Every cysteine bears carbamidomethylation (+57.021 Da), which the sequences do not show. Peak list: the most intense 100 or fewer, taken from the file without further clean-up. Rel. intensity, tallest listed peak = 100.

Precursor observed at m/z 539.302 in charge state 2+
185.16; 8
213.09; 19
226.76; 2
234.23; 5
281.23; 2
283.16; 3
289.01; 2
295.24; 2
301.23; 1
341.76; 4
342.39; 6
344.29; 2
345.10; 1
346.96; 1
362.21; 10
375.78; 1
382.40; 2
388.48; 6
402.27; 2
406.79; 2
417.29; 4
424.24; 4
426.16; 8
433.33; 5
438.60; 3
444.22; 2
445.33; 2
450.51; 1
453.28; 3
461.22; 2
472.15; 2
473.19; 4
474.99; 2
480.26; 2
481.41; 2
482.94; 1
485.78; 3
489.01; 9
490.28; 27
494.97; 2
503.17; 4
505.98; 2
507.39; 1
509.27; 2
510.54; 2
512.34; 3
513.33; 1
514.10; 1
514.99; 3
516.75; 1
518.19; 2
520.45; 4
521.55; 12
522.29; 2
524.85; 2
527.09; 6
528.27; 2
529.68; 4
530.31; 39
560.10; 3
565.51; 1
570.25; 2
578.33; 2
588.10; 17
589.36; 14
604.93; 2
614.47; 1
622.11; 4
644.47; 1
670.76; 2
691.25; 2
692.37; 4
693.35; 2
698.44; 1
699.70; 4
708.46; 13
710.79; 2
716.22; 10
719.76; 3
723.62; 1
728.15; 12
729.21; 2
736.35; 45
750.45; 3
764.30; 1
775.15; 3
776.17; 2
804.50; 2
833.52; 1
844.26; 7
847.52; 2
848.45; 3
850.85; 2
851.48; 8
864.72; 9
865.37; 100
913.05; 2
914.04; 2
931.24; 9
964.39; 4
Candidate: IVEFVQQSK
P(correct): 99%
Next best: none
Elemental formula: C49H80N12O15
Theoretical neutral mass: 1076.5866 Da
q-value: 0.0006
Protein: Os05g0145600 protein (Os05g0145600, Q6ASS1)
Position in protein: 212-220
Species: Oryza sativa
Observed mass: 1076.589 Da
Order taken from the database: none
Fragment annotation:
ion	m/z
y7	865.37
y6	736.35
precursor-H2O 2+	530.31
y4	490.28
b2	213.09
b5	588.10
y5	589.36
y3	362.21
b6	716.22
b8	931.24
b4	489.01
a2	185.16
b7	844.26
y2	234.23
y4-NH3	473.19
y8	964.39
y7-NH3	848.45

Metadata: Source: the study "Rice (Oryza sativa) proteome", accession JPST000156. The sample was taken from Oryza sativa. Experimental condition: material: undifferentiated cultured cells; extract: tryptic digest; fraction: IEF fraction 4. Proteolytic enzyme: trypsin. The data come from LTQ Orbitrap. MS2 resolution: low (0.5 m/z tolerance).